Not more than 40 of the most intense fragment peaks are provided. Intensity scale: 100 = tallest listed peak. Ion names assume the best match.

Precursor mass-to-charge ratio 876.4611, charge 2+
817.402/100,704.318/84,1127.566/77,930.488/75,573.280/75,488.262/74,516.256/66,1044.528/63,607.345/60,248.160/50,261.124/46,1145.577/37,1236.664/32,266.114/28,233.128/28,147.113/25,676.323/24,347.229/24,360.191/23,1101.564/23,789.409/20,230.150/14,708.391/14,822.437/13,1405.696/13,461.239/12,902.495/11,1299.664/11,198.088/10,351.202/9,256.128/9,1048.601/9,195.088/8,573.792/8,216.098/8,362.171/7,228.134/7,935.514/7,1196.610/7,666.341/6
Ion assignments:
  147.11 y1
  195.09 internal HG
  198.09 internal NT-H2O
  216.10 internal NT
  228.13 internal IN
  230.15 y2-H2O
  233.13 internal PY-CO
  248.16 y2
  261.12 internal PY
  266.11 b3
  347.23 y3
  360.19 internal PYV
  362.17 b4-NH3
  461.24 internal TPYV
  488.26 a5
  516.26 b5
  573.28 b6
  607.35 y5
  676.32 a7
  704.32 b7
  708.39 y6
  789.41 a8
  817.40 b8
  822.44 y7
  902.50 a9
  930.49 b9
  935.51 y8
  1044.53 b10
  1048.60 y9
  1127.57 b11-H2O
  1145.58 b11
  1236.66 y11
  1405.70 b13
Best hit: (-17.03)-QGPLHGMLINTPYVTK
Posterior probability: 0.99
Mods: cyclisation to pyroglutamate on the N-terminus
Formula: C80H126N20O22S
Calculated monoisotopic mass: 1750.9076 Da
Error: +0.0 ppm
Backbone bonds with an ion: 11 of 15
Protein: Acetyl-CoA carboxylase 1 (ACACA, Q13085)
Species: Homo sapiens
Precursor neutral mass: 1750.908 Da
Order not fixed by the main ion series: Q1-P3, L4-H5, P12-Y13

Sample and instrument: Material from Homo sapiens was analysed. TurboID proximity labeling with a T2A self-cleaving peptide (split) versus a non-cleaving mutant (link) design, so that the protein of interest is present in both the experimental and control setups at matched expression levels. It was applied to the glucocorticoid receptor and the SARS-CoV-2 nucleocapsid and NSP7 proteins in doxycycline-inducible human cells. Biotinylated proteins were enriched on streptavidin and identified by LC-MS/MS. Proteins were digested with trypsin. Recorded on Q Exactive HF. Note that fragments of known charge are reported as if singly charged.